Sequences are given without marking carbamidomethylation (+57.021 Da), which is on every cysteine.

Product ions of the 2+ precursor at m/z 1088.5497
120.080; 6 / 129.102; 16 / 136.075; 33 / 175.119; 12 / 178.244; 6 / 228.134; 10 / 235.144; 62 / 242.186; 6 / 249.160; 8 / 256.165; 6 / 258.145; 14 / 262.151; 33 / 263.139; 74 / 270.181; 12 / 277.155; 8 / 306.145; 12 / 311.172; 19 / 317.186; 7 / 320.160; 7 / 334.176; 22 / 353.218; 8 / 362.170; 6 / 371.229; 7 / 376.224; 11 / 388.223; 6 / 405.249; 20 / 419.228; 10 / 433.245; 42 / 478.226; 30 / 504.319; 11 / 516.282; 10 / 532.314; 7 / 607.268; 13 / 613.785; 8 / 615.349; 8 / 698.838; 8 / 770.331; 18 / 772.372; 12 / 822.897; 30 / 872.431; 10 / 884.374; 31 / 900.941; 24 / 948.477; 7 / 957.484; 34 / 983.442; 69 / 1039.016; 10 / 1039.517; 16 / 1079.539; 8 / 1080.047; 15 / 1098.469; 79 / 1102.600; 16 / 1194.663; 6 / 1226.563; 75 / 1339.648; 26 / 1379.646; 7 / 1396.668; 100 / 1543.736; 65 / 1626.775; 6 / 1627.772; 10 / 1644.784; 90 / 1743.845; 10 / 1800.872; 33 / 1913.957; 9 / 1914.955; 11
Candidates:
  VYLGVTFGLKDVNYESESR (firm, 99%)
Modified residues: none
Elemental formula: C98H150N24O32
Calculated mass: 2175.0848 Da
Error: +0.0 ppm
Explained intensity: 91%
Bond coverage: 17 of 18
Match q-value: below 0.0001
Neutral mass: 2175.085 Da
Residues the ladder does not order: S16-E17
Fragment matches: 120.080 is imm(F), 136.075 is imm(Y), 175.119 is y1, 235.144 is a2, 242.186 is internal-LK, 249.160 is internal-YL-CO, 258.145 is internal-GVT, 262.151 is y2, 263.139 is b2, 270.181 is internal-LGV, 277.155 is internal-YL, 306.145 is internal-TFG, 334.176 is internal-YLG, 371.229 is internal-LGVT, 376.224 is b3, 405.249 is a4, 419.228 is internal-TFGL, 433.245 is b4, 478.226 is y4, 504.319 is a5, 532.314 is b5, 607.268 is y5, 613.785 is y10²⁺, 615.349 is b6-H2O, 698.838 is y12²⁺, 770.331 is y6, 772.372 is y13²⁺, 822.897 is y14²⁺, 872.431 is y15²⁺, 884.374 is y7, 900.941 is y16²⁺, 948.477 is y17-H2O²⁺, 957.484 is y17²⁺, 983.442 is y8, 1039.016 is y18²⁺, 1039.517 is y18²⁺+i, 1079.539 is prec-H2O²⁺, 1080.047 is prec-H2O²⁺+i, 1098.469 is y9, 1226.563 is y10, 1339.648 is y11, 1379.646 is y12-NH3, 1396.668 is y12, 1543.736 is y13, 1626.775 is y14-H2O, 1627.772 is y14-NH3, 1644.784 is y14, 1743.845 is y15, 1800.872 is y16, 1913.957 is y17, 1914.955 is b17

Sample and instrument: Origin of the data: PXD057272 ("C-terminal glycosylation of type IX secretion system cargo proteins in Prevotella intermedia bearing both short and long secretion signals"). Species of origin: Prevotella intermedia ATCC 25611 = DSM 20706. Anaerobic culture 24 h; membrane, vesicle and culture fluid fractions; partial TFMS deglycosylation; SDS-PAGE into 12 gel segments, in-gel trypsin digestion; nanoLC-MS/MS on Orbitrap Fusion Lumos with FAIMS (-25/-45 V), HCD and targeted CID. The peptides result from digestion with trypsin. MS used: Orbitrap Fusion Lumos.